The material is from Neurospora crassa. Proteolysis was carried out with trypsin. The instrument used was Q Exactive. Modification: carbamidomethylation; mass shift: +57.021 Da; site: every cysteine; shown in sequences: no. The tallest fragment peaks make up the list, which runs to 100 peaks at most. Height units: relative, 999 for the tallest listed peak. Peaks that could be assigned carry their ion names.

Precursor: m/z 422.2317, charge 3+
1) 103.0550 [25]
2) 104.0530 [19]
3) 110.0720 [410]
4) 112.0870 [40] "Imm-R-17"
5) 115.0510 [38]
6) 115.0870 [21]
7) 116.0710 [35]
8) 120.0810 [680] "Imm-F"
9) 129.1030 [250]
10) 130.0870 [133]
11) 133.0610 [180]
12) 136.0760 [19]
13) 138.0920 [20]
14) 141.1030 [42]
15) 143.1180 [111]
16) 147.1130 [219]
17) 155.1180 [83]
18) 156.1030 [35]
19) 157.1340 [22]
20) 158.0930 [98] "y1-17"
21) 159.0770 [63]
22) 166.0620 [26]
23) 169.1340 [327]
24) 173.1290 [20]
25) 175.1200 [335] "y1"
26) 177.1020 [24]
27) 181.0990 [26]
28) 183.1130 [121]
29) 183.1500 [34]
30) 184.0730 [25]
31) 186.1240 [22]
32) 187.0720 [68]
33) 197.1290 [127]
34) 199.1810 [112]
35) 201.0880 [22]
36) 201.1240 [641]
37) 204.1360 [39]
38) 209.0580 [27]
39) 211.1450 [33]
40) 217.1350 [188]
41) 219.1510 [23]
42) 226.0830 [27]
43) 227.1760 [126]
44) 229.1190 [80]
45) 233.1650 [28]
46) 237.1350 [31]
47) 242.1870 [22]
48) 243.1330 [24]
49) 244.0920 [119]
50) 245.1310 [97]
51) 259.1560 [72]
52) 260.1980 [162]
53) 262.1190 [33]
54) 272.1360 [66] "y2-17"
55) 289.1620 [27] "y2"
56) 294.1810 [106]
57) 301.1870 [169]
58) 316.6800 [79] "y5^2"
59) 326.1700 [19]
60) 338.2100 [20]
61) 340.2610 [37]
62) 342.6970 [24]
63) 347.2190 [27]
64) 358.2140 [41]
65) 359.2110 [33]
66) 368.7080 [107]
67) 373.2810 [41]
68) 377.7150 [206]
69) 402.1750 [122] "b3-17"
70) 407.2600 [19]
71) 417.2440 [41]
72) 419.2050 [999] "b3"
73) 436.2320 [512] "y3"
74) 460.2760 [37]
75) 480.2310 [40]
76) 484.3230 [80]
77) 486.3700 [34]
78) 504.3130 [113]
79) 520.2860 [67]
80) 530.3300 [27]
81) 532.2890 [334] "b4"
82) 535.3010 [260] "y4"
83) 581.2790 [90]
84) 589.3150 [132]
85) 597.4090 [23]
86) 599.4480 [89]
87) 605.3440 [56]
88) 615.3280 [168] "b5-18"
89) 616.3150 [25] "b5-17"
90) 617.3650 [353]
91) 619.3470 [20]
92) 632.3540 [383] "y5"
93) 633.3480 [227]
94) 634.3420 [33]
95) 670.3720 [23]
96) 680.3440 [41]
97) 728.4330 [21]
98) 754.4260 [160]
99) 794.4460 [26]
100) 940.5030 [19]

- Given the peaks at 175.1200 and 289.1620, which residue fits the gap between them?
  Gap: 114.0420 | Match: asparagine (N) | Residue mass: 114.0429

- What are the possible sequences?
  RFDLTPVFNR
Reliability: 0.99
Competing matches: n/a

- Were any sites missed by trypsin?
  No cut occurred after R1, so the count is 1.

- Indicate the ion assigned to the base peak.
  The ion at m/z 419.2050 is b3, corresponding to the first 3 residues (RFD), charge 1+.

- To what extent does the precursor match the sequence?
  Calc. m/z 422.2314, error +0.7 ppm.